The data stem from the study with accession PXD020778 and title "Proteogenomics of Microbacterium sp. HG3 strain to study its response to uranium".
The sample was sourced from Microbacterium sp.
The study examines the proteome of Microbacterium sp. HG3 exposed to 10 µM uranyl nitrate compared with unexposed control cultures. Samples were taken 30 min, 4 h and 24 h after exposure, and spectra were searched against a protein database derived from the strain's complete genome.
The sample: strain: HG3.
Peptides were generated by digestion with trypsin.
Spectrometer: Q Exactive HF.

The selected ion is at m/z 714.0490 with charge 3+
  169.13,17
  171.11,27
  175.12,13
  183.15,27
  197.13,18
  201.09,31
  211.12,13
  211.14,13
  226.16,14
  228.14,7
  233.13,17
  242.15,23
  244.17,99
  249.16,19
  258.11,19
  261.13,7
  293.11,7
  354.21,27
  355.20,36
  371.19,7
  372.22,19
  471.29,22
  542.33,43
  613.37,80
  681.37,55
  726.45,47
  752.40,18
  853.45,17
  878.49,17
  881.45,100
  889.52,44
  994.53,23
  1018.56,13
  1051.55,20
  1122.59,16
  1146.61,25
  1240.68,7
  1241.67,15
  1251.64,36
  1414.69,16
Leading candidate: ARPLAGDAELGAEYIAAVQPK (high, 99%)
Calculated monoisotopic mass: 2139.1324 Da
Precursor mass error: -3.4 ppm
Intensity explained: 88%
Cleavages seen: 14 of 20
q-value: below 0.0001
Observed mass: 2139.125 Da
Interpreted peaks: y2 at 244.17, y3 at 372.22, y4 at 471.29, y5 at 542.33, y6 at 613.37, y7 at 726.45, y8 at 889.52, y9 at 1018.56, y11 at 1146.61, b2 at 228.14, b7 at 681.37, b8 at 752.40, b9 at 881.45, b10 at 994.53, b11 at 1051.55, b12 at 1122.59, b13 at 1251.64, b14 at 1414.69, y2-H2O at 226.16, y3-H2O at 354.21, y3-NH3 at 355.20, b2-NH3 at 211.12, a9 at 853.45, int. LG at 171.11, int. PL-CO at 183.15, int. AE at 201.09, int. PL at 211.14, int. LAG at 242.15, int. GAE at 258.11, int. EY at 293.11, int. AELG at 371.19